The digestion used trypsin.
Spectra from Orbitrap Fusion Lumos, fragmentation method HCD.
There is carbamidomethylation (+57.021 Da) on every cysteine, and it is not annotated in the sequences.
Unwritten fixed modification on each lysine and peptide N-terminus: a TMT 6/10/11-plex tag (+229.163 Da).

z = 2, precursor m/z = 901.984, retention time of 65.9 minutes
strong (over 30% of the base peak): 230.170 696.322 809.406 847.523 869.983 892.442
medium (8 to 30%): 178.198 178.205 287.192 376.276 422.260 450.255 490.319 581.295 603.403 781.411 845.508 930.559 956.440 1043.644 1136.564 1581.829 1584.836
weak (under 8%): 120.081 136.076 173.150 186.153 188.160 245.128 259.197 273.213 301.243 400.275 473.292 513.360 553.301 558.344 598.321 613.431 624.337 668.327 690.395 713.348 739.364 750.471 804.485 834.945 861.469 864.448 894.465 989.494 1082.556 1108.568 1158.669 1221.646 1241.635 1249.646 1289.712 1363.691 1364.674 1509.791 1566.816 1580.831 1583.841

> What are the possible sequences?
  GYMDLM[Oxidation]PFINK, confident, 99%

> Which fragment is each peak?
imm. F (120.08), imm. Y (136.08), cleaved tag (230.17), internal-PF (245.13), a1 (259.20), b1 (287.19), y1 (376.28), a2 (422.26), b2 (450.26), y2-NH3 (473.29), y2 (490.32), a3 (553.30), b3 (581.30), y3 (603.40), a4 (668.33), b4 (696.32), y4 (750.47), a5 (781.41), b5 (809.41), y5 (847.52), prec-CH4SO(2+) (869.98), b6-CH4SO (892.44), y6-CH4SO (930.56), b6 (956.44), b7-CH4SO (989.49), y7-CH4SO (1043.64), b8-CH4SO (1136.56), y8-CH4SO (1158.67), b9-CH4SO (1249.65), y9-CH4SO (1289.71), b10-CH4SO (1363.69)

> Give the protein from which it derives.
Thioredoxin-like protein 1 (Txnl1, Q8CDN6), residues 122 to 132.

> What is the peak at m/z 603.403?
The m/z 603.403 peak is y3, meaning the last 3 residues (INK), charge 1+.